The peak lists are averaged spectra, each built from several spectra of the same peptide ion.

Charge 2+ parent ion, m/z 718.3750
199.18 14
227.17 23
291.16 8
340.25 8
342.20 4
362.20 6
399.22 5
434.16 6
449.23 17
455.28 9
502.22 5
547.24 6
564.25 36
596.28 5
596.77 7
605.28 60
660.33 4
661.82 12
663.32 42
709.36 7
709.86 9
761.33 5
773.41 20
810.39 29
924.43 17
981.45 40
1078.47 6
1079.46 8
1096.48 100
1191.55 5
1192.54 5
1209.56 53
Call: LLIN(deam)GNFVDSASGK (99%)
Intensity explained: 96%
Identified fragments:
199.18 14 a2
227.17 23 b2
291.16 8 y3
340.25 8 b3
342.20 4 internal-LIN(deam)
362.20 6 y4
399.22 5 internal-LIN(deam)G
434.16 6 internal-N(deam)GNF
449.23 17 y5
455.28 9 b4
502.22 5 none
547.24 6 none
564.25 36 y6
596.28 5 y12-H2O^2
596.77 7 y12-NH3^2
605.28 60 y12^2
660.33 4 none
661.82 12 y13^2
663.32 42 y7
709.36 7 prec-H2O^2
709.86 9 prec-H2O^2 M+1
761.33 5 none
773.41 20 b7
810.39 29 y8
924.43 17 y9
981.45 40 y10
1078.47 6 y11-H2O
1079.46 8 y11-NH3
1096.48 100 y11
1191.55 5 y12-H2O
1192.54 5 y12-H2O M+1
1209.56 53 y12

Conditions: Organism(s): Zea mays. MS2 fragmentation method: CID.